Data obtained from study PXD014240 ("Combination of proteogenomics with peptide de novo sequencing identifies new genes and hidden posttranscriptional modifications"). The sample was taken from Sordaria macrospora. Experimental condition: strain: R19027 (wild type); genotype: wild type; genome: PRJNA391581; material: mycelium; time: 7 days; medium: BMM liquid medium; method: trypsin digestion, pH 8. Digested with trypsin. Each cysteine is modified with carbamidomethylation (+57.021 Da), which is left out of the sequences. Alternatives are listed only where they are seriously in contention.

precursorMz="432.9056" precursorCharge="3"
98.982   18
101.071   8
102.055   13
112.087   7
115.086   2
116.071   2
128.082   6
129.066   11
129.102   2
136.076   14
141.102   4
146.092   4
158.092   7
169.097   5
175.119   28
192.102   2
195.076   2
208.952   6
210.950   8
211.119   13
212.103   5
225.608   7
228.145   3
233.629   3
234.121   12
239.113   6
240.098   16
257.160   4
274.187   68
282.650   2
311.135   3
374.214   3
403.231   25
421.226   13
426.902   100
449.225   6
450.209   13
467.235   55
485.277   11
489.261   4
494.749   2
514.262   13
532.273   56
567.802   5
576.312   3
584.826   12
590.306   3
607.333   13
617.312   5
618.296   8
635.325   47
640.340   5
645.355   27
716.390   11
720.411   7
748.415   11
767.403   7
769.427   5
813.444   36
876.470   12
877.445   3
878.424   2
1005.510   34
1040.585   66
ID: QQARPALEEVR
ID confidence: very strong, 99%
Modifications: none; Molecular formula: C54H93N19O18; Theoretical neutral mass: 1295.6946 Da; Precursor error: +0.3 ppm; Share of listed intensity explained: 78%; Bonds covered: 10 of 10; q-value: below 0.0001; Protein: MEI5 protein (SMACR_08410, A0A8S8ZLR3); Location: 786-796; Organism: Sordaria macrospora; Stretches of unproven order: none
Identified fragments:
101.071	a1
102.055	Imm-E
112.087	Imm-R-NH3
141.102	int. PA-CO
158.092	y1-NH3
169.097	int. PA
175.119	y1
228.145	int. AR
233.629	b4-H2O++
234.121	b4-NH3++
239.113	b2-H2O
240.098	b2-NH3
257.160	y2-NH3
274.187	y2
282.650	b5-NH3++
311.135	b3-NH3
374.214	b7-H2O++
403.231	y3
426.902	precursor-H2O+++
467.235	b4-NH3
485.277	y8++
514.262	y4-H2O
532.273	y4
576.312	y10-NH3++
584.826	y10++
635.325	b6-NH3
645.355	y5
716.390	y6
748.415	b7-NH3
813.444	y7
876.470	b8-H2O
877.445	b8-NH3
1005.510	b9-H2O
1040.585	y9